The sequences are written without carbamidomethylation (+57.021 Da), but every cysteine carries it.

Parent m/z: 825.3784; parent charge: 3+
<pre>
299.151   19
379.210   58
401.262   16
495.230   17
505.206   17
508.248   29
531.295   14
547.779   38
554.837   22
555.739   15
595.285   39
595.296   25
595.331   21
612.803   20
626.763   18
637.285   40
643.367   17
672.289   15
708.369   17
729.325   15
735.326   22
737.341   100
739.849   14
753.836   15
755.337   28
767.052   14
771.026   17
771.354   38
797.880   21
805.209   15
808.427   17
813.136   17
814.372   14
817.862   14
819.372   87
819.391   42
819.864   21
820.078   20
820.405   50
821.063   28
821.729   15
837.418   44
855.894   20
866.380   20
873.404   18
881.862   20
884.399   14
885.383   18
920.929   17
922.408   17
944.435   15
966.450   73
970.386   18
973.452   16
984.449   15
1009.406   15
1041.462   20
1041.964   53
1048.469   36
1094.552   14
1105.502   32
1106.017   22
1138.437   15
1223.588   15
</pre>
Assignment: YTKDEQDQ(+0.98)EIEKEELTDGFR, 90% / YTKDEQ(+0.98)DQEIEKEELTDGFR, 5%
Too few site-determining ions to place the modification firmly.
Mods: deamidation on Q8 | Elemental formula: C105H160N26O43 | Theoretical neutral mass: 2473.1133 Da | Precursor error: +0.0 ppm | Explained intensity: 50% | Backbone bonds with an ion: 15 of 19 | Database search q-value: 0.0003
Interpreted peaks, taking the likeliest candidate:
y3 379.210
b8++ 505.206
b4 508.248
y9++ 547.779
y5 595.285
b5 637.285
y6 708.369
y18+++ 737.341
y19+++ 771.026
y19+++ 13C 771.354
y13++ 797.880
b13++ 819.372
y7-H2O 819.391
y7 837.418
y8 966.450
b8 1009.406
y17++ 1041.462
b17++ 1048.469
y9 1094.552
y18++ 1105.502
b9 1138.437
y10 1223.588

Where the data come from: Origin (species): Adineta vaga. Sample conditions: material: whole animal soluble protein extract. Protease: trypsin. Run on timsTOF Pro.